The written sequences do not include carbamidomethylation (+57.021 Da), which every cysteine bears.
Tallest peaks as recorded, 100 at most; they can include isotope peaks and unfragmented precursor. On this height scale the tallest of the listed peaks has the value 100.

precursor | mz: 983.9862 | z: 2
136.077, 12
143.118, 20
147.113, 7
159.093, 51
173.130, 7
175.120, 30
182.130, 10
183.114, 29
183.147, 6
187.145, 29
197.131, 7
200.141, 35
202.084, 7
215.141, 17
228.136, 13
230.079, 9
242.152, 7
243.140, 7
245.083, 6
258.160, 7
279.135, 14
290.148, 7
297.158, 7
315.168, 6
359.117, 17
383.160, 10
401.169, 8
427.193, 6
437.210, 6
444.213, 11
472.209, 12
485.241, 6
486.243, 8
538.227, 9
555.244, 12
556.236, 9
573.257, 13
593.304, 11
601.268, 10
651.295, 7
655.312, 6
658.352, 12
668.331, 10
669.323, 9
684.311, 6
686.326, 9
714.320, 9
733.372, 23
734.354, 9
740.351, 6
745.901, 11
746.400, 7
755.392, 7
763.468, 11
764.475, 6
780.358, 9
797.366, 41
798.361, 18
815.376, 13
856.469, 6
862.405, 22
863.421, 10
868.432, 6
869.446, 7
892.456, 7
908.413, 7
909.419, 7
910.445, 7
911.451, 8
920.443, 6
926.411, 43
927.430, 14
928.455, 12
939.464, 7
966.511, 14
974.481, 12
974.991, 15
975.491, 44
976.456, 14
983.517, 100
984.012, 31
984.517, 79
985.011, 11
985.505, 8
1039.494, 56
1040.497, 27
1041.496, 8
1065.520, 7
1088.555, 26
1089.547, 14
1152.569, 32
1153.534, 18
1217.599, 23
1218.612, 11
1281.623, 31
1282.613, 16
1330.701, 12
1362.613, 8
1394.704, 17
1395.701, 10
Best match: TLNDELEIIEGM(ox)K(fo)FDR
Est. probability: 0.90
Modifications: oxidation on M12 and formylation on K13 | Calculated monoisotopic mass: 1965.9354 Da | Intensity explained: 39% | Backbone bonds with an ion: 13 of 15 | From protein: 60 kDa heat shock protein, mitochondrial (HSPD1, P10809) | Protein positions: 206-221 | Organism: Homo sapiens | Stretches of unproven order: T1-L2, N3-D4
Annotation:
175.120 y1
187.145 a2
197.131 b2-H2O
215.141 b2
290.148 y2
437.210 y3
444.213 b4
472.209 LNDE internal
555.244 b5-H2O
556.236 b5-NH3
573.257 b5
593.304 y4
668.331 b6-H2O
669.323 b6-NH3
733.372 y6-CH4SO
740.351 y5
797.366 y6
815.376 b7
862.405 y7-CH4SO
908.413 y7-H2O
909.419 y7-H2O isotope
910.445 b8-H2O
911.451 b8-NH3
926.411 y7
928.455 b8
975.491 y8-CH4SO
1039.494 y8
1040.497 y8 isotope
1041.496 y8 2nd isotope
1152.569 y9
1281.623 y10
1330.701 y11-CH4SO
1394.704 y11
1395.701 y11 isotope

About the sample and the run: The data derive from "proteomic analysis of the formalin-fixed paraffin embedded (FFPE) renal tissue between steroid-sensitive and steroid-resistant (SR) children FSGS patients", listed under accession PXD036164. Species: Homo sapiens. FFPE sections deparaffinized (xylene, ethanol series), lysed/reduced/alkylated at 99°C, trypsin digested, C18 desalted; EASY-nLC 1200 C18 75 min gradient on Q Exactive HF-X, DDA, HCD. Experimental condition: material: kidney biopsy, formalin-fixed paraffin-embedded; clinical group: focal segmental glomerulosclerosis (children). Proteolytic enzyme: trypsin. Fragmented using HCD.